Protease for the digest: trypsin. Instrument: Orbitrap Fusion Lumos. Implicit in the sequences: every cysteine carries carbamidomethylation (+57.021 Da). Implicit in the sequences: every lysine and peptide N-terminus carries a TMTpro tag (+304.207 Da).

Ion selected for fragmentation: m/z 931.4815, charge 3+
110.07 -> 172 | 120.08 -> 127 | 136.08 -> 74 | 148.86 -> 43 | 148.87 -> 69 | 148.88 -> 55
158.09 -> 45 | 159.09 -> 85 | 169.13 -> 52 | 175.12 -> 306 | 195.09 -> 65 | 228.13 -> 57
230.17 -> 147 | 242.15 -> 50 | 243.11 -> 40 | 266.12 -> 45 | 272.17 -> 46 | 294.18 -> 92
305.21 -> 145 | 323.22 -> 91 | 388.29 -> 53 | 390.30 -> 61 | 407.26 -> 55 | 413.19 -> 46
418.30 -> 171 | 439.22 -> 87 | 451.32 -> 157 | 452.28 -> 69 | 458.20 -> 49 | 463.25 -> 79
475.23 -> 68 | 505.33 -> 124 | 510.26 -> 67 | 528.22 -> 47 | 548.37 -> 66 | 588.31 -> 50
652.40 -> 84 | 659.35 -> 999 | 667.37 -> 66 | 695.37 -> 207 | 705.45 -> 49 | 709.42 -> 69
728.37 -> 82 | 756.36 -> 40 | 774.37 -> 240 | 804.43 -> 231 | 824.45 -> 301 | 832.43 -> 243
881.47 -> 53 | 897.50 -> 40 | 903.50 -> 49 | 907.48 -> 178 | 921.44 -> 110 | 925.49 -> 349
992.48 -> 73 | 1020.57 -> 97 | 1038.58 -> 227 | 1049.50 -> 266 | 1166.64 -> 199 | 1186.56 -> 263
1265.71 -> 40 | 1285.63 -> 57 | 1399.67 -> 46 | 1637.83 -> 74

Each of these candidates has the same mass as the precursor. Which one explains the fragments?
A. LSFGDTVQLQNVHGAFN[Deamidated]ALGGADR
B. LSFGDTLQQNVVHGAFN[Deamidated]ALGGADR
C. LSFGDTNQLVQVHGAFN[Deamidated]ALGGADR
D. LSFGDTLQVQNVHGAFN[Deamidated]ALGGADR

D, namely LSFGDTLQVQNVHGAFN[Deamidated]ALGGADR. Matched b and y ions stand at 18 for A, 18 for B, 16 for C and 20 for D.

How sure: confident
What each peak is:
* 659.35 = y7
* 925.49 = b6
* 175.12 = y1
* 824.45 = b5
* 1049.50 = y11
* 1186.56 = y12
* 774.37 = y8
* 1038.58 = b7
* 1166.64 = b8
* 907.48 = b6-H2O
* 110.07 = imm H
* 418.30 = b1
* 305.21 = whole tag
* 120.08 = imm F
* 505.33 = b2
* 921.44 = y9
* 1020.57 = b7-H2O
* 652.40 = b3
* 992.48 = y10
* 709.42 = b4
* 475.23 = y5
* 195.09 = int(HG)
* 390.30 = a1
* 228.13 = int(QV)
* 1285.63 = y13
* 242.15 = int(LQ)
* 588.31 = y6
* 458.20 = y5-NH3
* 1399.67 = y14
* 413.19 = int(HGAF)
* 266.12 = int(HGA)
* 158.09 = y1-NH3
* 243.11 = int(QN)
* 897.50 = a6
* 1265.71 = b9
* 756.36 = y8-H2O